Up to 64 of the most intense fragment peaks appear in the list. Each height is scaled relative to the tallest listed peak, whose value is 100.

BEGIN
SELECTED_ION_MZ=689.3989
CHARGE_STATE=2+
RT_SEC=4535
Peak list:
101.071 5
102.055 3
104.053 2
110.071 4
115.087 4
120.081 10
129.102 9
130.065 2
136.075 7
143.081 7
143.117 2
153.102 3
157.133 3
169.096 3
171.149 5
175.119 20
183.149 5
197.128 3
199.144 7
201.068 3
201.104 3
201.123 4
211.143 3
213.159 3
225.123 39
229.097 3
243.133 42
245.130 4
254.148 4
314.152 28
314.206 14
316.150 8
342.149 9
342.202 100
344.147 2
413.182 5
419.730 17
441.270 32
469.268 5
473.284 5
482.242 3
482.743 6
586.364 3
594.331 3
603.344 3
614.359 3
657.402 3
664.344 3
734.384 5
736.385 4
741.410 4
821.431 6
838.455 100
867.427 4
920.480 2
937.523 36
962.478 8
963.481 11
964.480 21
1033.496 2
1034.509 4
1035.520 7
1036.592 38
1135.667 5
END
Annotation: {"Imm-Q": 101.071, "a1+": 102.055, "Imm-F": 120.081, "Imm-Y": 136.075, "internal VV-CO": 171.149, "y1+": 175.119, "internal VP": 197.128, "internal VV": 199.144, "internal LV": 213.159, "b2-H2O+": 225.123, "b2+": 243.133, "internal PF": 245.130, "a3+": 314.206, "b3+": 342.202, "y6++": 419.730, "b4+": 441.270, "y7++": 469.268, "y4+": 594.331, "internal PFYQK": 664.344, "y5+": 741.410, "y6-NH3+": 821.431, "y6+": 838.455, "y7+": 937.523, "y8+": 1036.592, "y9+": 1135.667}
Proposed sequence: (ac)-SLVVVPFYQKR 0.99
Elemental formula: C66H104N16O16
Monoisotopic mass: 1376.7816 Da
Precursor error: +1.2 ppm
Intensity explained: 71%
Cleavages seen: 7 of 10
From protein: Myomesin 2 (Myom2, A0A8I6AC90)
Protein positions: 61-71
Species: Rattus norvegicus
Neutral mass: 1376.783 Da
Likely co-fragmented peptide: C(nem)LAPMMSEVIR [z=2] - b2+ 342.149, b3+ 413.182, y5+ 603.344, y6+ 734.384, y8+ 962.478

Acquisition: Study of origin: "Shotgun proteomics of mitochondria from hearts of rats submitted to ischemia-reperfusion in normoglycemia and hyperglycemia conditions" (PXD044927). Species sampled: Rattus norvegicus. Recorded for this sample: material: cardiac mitochondria; treatment: ex vivo ischemia-reperfusion; medium: hyperglycemic Krebs-Henseleit buffer. For digestion, trypsin was used. Instrument used: Q Exactive HF.